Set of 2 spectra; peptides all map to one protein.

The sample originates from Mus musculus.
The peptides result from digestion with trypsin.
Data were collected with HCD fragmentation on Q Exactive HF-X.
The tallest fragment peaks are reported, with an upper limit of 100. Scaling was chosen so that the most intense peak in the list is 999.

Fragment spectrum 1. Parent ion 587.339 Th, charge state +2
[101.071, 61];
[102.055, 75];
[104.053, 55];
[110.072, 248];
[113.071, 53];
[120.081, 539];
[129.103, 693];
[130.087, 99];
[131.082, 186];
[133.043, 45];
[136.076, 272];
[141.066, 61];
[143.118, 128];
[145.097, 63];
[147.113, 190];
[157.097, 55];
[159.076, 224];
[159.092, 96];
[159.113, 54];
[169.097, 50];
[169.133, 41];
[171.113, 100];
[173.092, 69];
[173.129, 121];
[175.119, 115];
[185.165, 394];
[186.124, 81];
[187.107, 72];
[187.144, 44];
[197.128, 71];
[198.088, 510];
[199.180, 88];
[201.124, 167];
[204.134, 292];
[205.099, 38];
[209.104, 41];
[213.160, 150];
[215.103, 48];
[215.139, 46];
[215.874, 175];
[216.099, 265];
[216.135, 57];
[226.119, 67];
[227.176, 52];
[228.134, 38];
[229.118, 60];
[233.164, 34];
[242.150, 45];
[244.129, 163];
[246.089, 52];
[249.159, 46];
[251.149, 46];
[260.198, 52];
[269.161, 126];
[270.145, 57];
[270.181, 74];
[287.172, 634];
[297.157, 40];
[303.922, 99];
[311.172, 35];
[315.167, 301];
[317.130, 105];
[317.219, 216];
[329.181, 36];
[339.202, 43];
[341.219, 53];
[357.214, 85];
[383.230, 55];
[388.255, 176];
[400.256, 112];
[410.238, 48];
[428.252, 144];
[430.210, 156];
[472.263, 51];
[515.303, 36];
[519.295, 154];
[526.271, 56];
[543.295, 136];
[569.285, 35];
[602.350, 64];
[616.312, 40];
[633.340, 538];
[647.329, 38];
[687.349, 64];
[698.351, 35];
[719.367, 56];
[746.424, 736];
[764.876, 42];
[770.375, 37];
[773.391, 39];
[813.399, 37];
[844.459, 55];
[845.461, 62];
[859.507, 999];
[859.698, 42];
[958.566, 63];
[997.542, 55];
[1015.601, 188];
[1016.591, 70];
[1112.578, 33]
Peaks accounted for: 147.113 = y(1), 204.134 = y(2), 317.219 = y(3), 388.255 = y(4), 519.295 = y(5), 633.340 = y(6), 746.424 = y(7), 859.507 = y(8), 1015.601 = y(10), 159.076 = b(2), 216.099 = b(3), 315.167 = b(4), 428.252 = b(5), 129.103 = y(1)-H2O, 130.087 = y(1)-NH3, 186.124 = y(2)-H2O, 187.107 = y(2)-NH3, 616.312 = y(6)-NH3, 141.066 = b(2)-H2O, 198.088 = b(3)-H2O, 297.157 = b(4)-H2O, 410.238 = b(5)-H2O, 131.082 = a(2), 287.172 = a(4), 400.256 = a(5), 143.118 = internal LG-CO, 157.097 = internal GV, 171.113 = internal LG, 185.165 = internal VL-CO, 199.180 = internal LI-CO, 213.160 = internal VL, 226.119 = internal SGV-H2O, 227.176 = internal LI, 228.134 = internal IN, 242.150 = internal ALG, 244.129 = internal SGV, 246.089 = internal NM, 270.181 = internal GVL, 317.130 = internal NMA, 341.219 = internal LIN, 357.214 = internal SGVL, 430.210 = internal INMA, 104.053 = imm. M
Possible peptides:
1. ASGVLINMALGK (prob. 0.99)

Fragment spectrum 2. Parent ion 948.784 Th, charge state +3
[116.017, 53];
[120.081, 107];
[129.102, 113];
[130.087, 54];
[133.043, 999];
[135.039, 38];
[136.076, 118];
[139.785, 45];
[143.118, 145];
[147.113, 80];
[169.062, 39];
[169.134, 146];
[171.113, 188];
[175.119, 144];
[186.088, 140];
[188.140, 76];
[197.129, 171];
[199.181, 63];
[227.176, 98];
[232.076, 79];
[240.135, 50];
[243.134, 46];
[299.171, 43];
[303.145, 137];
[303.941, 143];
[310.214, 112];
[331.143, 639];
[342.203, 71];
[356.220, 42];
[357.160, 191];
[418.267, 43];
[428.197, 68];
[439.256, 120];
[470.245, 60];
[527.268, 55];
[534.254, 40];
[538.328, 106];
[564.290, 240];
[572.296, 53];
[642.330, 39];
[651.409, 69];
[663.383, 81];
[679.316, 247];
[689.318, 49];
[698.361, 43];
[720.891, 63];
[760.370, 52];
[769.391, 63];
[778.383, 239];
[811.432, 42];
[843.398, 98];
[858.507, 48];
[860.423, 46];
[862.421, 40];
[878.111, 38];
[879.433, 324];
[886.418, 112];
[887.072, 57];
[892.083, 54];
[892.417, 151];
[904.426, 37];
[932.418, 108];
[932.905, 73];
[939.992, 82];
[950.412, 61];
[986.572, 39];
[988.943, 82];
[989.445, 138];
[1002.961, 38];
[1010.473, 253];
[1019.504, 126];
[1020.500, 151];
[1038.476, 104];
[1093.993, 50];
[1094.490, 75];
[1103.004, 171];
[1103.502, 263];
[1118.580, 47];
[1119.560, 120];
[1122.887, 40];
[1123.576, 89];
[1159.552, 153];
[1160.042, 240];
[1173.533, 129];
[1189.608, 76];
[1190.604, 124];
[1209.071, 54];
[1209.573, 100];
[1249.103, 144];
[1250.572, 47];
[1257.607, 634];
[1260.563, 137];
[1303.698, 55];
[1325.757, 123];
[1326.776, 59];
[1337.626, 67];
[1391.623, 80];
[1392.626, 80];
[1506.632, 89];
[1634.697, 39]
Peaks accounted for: 175.119 = y(1), 564.290 = y(4), 679.316 = y(5), 778.383 = y(6), 879.433 = y(7), 1010.473 = y(8), 1173.533 = y(9), 1260.563 = y(10), 1391.623 = y(11), 1506.632 = y(12), 988.943 = y(16)(2+), 1038.476 = y(17)(2+), 1103.004 = y(18)(2+), 1159.552 = y(19)(2+), 1209.071 = y(20)(2+), 1257.607 = y(21)(2+), 1337.626 = y(22)(2+), 892.083 = y(22)(3+), 171.113 = b(2), 331.143 = b(3), 428.197 = b(4), 527.268 = b(5), 769.391 = b(7), 760.370 = y(6)-H2O, 1093.993 = y(18)-H2O(2+), 1094.490 = y(18)-NH3(2+), 1249.103 = y(21)-NH3(2+), 143.118 = a(2), 303.145 = a(3), 169.134 = internal PV-CO, 197.129 = internal PV, 232.076 = internal AC[Carbamidomethyl], 243.134 = internal IE, 310.214 = internal PVI, 342.203 = internal VIE, 357.160 = internal C[Carbamidomethyl]PV, 439.256 = internal PVIE, 470.245 = internal C[Carbamidomethyl]PVI, 538.328 = internal PVIEV, 651.409 = internal PVIEVI, 120.081 = imm. F, 133.043 = imm. C(cam), 136.076 = imm. Y, 892.417 = y(22)(3+) M+1, 989.445 = y(16)(2+) M+1, 1103.502 = y(18)(2+) M+1, 1209.573 = y(20)(2+) M+1, 1392.626 = y(11) M+1
Possible peptides:
1. VAC[Carbamidomethyl]PVIEVINDKDMSYMTVDNFQR (prob. 0.99)

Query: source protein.
Polypeptide N-acetylgalactosaminyltransferase 5 (Galnt5, Q8C102).

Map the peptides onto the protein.
VACPVIEVINDKDMSYMTVDNFQR (602-625), ASGVLINMALGK (800-811).

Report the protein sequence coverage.
Sequence coverage is 4% (36 of 930 residues).